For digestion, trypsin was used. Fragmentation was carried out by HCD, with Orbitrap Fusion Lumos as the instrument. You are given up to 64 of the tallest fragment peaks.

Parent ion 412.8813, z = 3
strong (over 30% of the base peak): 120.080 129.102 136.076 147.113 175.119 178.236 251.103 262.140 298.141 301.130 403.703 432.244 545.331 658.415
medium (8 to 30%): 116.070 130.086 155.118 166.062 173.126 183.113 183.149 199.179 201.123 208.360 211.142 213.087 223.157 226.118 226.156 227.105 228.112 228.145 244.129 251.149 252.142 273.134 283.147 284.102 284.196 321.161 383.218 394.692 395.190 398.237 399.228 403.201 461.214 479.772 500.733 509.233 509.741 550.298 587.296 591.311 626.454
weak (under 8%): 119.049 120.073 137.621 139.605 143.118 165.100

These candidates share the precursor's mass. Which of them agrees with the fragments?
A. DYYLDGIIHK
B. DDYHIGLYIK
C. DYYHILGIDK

Final answer: C, DYYHILGIDK. Series b and y, matched ions: 3 for A, 1 for B and 8 for C.

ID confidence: 0.99
Ion assignments:
y1 147.113
y2 262.140
y4 432.244
y5 545.331
y6 658.415
y7^2 398.237
y8^2 479.772
b6^2 403.201
y1-18 129.102
y1-17 130.086
y2-18 244.129
a2 251.103
ILG internal 284.196
imm Y 136.076